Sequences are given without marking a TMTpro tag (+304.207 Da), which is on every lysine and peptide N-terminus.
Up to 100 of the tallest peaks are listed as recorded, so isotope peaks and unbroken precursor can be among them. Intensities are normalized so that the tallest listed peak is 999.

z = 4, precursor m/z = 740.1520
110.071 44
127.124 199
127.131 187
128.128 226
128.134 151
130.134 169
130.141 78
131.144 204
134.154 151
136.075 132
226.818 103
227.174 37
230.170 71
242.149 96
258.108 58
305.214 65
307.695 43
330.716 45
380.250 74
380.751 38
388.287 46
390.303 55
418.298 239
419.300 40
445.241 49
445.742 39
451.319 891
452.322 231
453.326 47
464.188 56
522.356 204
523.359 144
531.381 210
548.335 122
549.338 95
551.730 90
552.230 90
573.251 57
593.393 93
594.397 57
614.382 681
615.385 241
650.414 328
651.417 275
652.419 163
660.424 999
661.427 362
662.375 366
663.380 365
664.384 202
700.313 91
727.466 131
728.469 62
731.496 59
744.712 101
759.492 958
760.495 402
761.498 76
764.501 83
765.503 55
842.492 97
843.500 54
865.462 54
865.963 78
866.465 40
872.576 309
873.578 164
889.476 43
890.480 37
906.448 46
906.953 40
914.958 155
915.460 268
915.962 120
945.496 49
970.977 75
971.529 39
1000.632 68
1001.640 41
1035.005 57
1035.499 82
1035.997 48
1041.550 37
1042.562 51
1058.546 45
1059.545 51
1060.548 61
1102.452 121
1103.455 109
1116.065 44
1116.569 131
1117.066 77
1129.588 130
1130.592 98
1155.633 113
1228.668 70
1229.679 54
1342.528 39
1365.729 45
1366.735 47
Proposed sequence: ILEVLQEPDNHHVSAEDLYK
Confidence in the match: secure
Modifications: only the fixed ones | Theoretical neutral mass: 2956.5791 Da | Share of listed intensity explained: 68% | Bonds covered: 15 of 19 | Measured neutral mass: 2956.579 Da
Labelled peaks: 110.071 [Imm-H] | 127.124 [reporter ion] | 127.131 [reporter ion] | 128.128 [reporter ion] | 128.134 [reporter ion] | 130.134 [reporter ion] | 130.141 [reporter ion] | 131.144 [reporter ion] | 134.154 [reporter ion] | 136.075 [Imm-Y] | 242.149 [LQ internal] | 258.108 [QE internal] | 305.214 [tag ion] | 307.695 [y2++] | 390.303 [a1] | 418.298 [b1] | 419.300 [b1 iso1] | 451.319 [y1] | 452.322 [y1 iso1] | 453.326 [y1 iso2] | 464.188 [PDNH internal] | 531.381 [b2] | 614.382 [y2] | 615.385 [y2 iso1] | 660.424 [b3] | 661.427 [b3 iso1] | 700.313 [PDNHHV internal] | 727.466 [y3] | 728.469 [y3 iso1] | 731.496 [a4] | 759.492 [b4] | 760.495 [b4 iso1] | 761.498 [b4 iso2] | 842.492 [y4] | 843.500 [y4 iso1] | 865.462 [b12++] | 865.963 [b12++ iso1] | 866.465 [b12++ iso2] | 872.576 [b5] | 873.578 [b5 iso1] | 906.448 [y13-NH3++] | 906.953 [y13-NH3++ iso1] | 914.958 [y13++] | 915.460 [y13++ iso1] | 915.962 [y13++ iso2] | 971.529 [y5] | 1000.632 [b6] | 1001.640 [b6 iso1] | 1035.005 [y15-NH3++] | 1035.499 [y15-NH3++ iso1] | 1035.997 [y15-NH3++ iso2] | 1042.562 [y6] | 1058.546 [b16++] | 1116.065 [b17++] | 1228.668 [y8] | 1229.679 [y8 iso1] | 1365.729 [y9] | 1366.735 [y9 iso1]

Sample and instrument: Proteolysis: trypsin. Spectra were acquired on Orbitrap Fusion Lumos.